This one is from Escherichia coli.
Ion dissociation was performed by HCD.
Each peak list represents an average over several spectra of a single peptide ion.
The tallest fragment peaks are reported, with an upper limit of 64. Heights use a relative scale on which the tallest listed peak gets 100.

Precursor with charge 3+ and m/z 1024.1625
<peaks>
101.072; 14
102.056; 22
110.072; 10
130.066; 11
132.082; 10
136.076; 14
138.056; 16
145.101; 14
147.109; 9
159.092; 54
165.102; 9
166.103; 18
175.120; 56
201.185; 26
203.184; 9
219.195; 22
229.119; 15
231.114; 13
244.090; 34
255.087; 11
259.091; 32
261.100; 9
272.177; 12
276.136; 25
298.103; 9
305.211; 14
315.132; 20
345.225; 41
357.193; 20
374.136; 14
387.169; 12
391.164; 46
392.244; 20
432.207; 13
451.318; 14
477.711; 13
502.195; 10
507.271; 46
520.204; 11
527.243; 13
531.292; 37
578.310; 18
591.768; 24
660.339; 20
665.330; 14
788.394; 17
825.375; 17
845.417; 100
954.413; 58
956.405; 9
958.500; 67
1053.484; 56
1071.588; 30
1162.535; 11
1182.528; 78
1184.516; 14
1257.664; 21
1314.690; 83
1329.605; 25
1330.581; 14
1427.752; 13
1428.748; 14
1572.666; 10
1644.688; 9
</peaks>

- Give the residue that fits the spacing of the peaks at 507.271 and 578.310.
  Here the gap is 71.039, a match for alanine (A) with its residue mass of 71.037.

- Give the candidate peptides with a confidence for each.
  {"(itraq8)-SN(deam)ASC(cam)EVEFQDAIGWLLGQEGEGIR": "near certain, 99%"}

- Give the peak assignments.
  101.07 → imm(Q)
102.06 → imm(E)
159.09 → imm(W)
175.12 → y_1
229.12 → internal EV
244.09 → internal QD
276.14 → internal FQ
305.21 → cleaved tag
315.13 → internal QDA
345.23 → y_3
357.19 → internal IGW
391.16 → internal FQD
392.24 → b_1
507.27 → b_2
520.20 → internal EFQD
531.29 → y_5
578.31 → b_3
660.34 → y_6
788.39 → y_7
825.38 → b_5
845.42 → y_8
954.41 → b_6
958.50 → y_9
1053.48 → b_7
1071.59 → y_10
1182.53 → b_8
1257.66 → y_11
1314.69 → y_12
1329.61 → b_9
1427.75 → y_13
1428.75 → y_13 iso1
1572.67 → b_11

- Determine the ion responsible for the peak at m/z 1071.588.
  m/z: 1071.588 | Ion: y_10 | Description: the last 10 residues (LLGQEGEGIR), charge 1+

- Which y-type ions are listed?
  y1, y3, y5, y6, y7, y8, y9, y10, y11, y12 and y13.

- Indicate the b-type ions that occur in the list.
  b1, b2, b3, b5, b6, b7, b8, b9 and b11.